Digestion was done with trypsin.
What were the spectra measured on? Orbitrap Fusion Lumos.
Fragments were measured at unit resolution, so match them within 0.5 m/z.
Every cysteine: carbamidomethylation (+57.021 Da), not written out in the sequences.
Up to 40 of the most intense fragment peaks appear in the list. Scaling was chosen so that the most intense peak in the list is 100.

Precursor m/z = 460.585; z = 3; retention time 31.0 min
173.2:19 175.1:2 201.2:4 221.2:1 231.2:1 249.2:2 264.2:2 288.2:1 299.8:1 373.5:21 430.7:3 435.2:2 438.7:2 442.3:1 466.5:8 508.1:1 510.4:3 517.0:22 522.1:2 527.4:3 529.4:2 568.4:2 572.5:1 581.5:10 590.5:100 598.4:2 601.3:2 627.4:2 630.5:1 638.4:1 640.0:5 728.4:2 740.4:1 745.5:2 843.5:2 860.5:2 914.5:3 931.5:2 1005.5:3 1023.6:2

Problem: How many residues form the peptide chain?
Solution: The peptide has 12 residues.

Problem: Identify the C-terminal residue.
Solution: Arginine [R].

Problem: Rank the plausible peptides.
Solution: TVFTADFAPVRR
Assignment confidence: 99%

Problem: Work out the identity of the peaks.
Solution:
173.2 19 a2
175.1 2 none
201.2 4 b2
221.2 1 none
231.2 1 none
249.2 2 none
264.2 2 none
288.2 1 none
299.8 1 none
373.5 21 y6(2+)
430.7 3 y7(2+)
435.2 2 none
438.7 2 none
442.3 1 none
466.5 8 y8(2+)
508.1 1 none
510.4 3 y4-NH3
517.0 22 y9(2+)
522.1 2 none
527.4 3 y4
529.4 2 none
568.4 2 none
572.5 1 none
581.5 10 y10-H2O(2+)
590.5 100 y10(2+)
598.4 2 none
601.3 2 none
627.4 2 none
630.5 1 none
638.4 1 none
640.0 5 y11(2+)
728.4 2 y6-NH3
740.4 1 none
745.5 2 y6
843.5 2 y7-NH3
860.5 2 y7
914.5 3 y8-NH3
931.5 2 y8
1005.5 3 none
1023.6 2 none

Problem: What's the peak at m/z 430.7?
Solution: The m/z 430.7 peak is y7(2+), meaning the last 7 residues (DFAPVRR), charge 2+.

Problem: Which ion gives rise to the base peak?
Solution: Ion: y10(2+). m/z: 590.5. Corresponds to the last 10 residues (FTADFAPVRR), charge 2+.

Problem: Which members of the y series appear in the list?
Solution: y4, y6, y7, y8, y9, y10 and y11.